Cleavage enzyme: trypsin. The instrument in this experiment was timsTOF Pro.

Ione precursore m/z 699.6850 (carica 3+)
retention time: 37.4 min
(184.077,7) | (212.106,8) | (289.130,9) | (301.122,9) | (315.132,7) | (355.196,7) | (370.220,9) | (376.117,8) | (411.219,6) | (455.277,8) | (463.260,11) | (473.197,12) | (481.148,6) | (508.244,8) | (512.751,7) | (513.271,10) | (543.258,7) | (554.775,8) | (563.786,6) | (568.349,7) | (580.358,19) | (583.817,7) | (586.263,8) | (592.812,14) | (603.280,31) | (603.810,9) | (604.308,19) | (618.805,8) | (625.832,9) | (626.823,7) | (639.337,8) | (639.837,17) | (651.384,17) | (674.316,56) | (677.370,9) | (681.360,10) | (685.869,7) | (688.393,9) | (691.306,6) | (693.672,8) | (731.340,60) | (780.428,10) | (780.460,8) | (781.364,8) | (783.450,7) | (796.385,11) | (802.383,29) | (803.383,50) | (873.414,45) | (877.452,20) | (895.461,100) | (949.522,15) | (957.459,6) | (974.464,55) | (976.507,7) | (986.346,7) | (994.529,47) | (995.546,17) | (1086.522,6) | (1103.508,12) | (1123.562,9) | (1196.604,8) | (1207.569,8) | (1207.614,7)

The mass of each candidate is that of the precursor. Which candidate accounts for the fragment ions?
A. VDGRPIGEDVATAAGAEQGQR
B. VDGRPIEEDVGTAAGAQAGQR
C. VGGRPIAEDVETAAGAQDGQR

C

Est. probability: 99%
Marked peaks:
370.22 → b4
411.22 → int PIAE
543.26 → y11-H2O^2+
580.36 → b6
586.26 → y5-NH3
603.28 → y5
603.81 → b12-H2O^2+
604.31 → b12-NH3^2+
639.34 → b13-H2O^2+
651.38 → b7
674.32 → y6
693.67 → prec-H2O^3+
731.34 → y7
780.43 → b8
802.38 → y8
803.38 → b17-NH3^2+
873.41 → y9
877.45 → b9-H2O
895.46 → b9
974.46 → y10
976.51 → b10-H2O
994.53 → b10
1103.51 → y11
1123.56 → b11
1207.61 → b12-NH3